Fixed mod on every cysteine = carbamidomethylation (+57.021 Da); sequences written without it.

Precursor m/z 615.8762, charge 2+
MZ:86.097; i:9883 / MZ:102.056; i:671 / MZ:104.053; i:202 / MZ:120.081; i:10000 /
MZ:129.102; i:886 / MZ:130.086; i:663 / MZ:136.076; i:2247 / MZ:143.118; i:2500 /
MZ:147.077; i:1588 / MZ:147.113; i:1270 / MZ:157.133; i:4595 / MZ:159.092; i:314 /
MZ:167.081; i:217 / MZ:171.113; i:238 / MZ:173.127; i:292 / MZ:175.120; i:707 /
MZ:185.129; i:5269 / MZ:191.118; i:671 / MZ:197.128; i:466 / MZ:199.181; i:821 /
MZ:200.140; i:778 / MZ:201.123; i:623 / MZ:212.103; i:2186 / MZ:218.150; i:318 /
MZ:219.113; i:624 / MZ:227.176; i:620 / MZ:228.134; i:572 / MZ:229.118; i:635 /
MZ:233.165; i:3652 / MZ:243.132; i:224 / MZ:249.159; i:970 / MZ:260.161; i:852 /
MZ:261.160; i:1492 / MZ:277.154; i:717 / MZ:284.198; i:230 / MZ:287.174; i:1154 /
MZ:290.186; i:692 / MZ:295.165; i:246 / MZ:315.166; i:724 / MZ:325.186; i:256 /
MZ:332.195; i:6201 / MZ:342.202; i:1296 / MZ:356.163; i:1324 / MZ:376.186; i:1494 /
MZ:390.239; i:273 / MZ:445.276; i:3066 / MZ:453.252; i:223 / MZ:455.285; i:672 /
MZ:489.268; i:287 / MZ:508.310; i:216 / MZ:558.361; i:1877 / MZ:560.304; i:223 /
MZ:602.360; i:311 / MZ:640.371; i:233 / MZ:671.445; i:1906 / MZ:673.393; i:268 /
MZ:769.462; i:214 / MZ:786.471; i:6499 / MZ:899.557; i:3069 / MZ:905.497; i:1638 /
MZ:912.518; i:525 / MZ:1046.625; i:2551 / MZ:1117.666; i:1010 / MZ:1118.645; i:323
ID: LAFLDLLLNAK
Probability: 50%
Runners-up: LAFLDLLINAK (confidence 50%)
Assignments, taking the likeliest candidate: 86.097 = imm L/I | 120.081 = imm F | 129.102 = y1-H2O | 130.086 = y1-NH3 | 147.113 = y1 | 157.133 = a2 | 185.129 = b2 | 191.118 = internal AF-CO | 199.181 = internal LL-CO | 200.140 = y2-H2O | 201.123 = y2-NH3 | 218.150 = y2 | 219.113 = internal AF | 227.176 = internal LL | 228.134 = internal LN | 229.118 = internal LD | 233.165 = internal FL-CO | 261.160 = internal FL | 315.166 = y3-NH3 | 332.195 = b3 | 342.202 = internal LDL | 376.186 = internal FLD | 445.276 = b4 | 455.285 = internal LDLL | 489.268 = internal FLDL | 558.361 = y5 | 560.304 = b5 | 671.445 = y6 | 673.393 = b6 | 786.471 = b7 | 899.557 = b8 | 1046.625 = y9 | 1117.666 = y10

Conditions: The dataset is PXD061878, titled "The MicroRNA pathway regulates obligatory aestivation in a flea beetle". The specimen is from Psylliodes chrysocephalus. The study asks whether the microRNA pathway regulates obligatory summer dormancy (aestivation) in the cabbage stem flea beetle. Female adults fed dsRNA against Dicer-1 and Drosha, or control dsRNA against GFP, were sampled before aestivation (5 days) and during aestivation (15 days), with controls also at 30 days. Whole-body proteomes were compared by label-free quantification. Recorded for this sample: material: whole body, adult females (pool of 4). Proteolytic enzyme: trypsin. The spectra come from Q Exactive, and fragmentation was by HCD.